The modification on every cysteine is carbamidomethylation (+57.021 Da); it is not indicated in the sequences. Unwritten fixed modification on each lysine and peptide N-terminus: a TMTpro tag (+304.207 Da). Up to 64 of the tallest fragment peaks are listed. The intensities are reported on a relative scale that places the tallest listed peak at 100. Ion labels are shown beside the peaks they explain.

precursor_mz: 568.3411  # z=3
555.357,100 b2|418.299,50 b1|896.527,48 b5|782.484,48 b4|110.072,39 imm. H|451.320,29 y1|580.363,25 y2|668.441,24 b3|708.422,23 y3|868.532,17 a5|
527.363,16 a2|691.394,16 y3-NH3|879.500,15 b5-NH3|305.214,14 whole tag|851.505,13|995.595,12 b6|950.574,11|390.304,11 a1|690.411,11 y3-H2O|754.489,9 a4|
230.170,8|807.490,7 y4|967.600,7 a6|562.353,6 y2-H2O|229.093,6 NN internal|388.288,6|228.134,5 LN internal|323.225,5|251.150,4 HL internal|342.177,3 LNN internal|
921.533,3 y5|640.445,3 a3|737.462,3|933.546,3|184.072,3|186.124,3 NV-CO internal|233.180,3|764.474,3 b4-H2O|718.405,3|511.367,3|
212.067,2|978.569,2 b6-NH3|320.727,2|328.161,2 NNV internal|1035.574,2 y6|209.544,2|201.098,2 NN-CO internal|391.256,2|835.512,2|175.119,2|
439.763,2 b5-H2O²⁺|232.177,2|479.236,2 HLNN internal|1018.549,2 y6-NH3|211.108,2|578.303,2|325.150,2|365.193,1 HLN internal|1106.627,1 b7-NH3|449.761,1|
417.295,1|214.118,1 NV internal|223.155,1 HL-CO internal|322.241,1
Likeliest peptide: IHLNNVQEK
P(correct): 0.99
Modifications: only the fixed ones
Elemental formula: C63[13C]14H129N17[15N]4O21
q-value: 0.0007
Order not fixed by the main ion series: none

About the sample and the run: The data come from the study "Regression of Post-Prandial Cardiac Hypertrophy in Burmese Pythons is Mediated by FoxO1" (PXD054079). The specimen is from Python bivittatus. Sample conditions: material: heart ventricle tissue; mixed: pooled feeding timepoints (TMT multiplex). enzyme=trypsin. Mass spectrometer: Q Exactive HF-X. Fragment peaks have been charge-reduced to 1+ wherever their charge could be determined.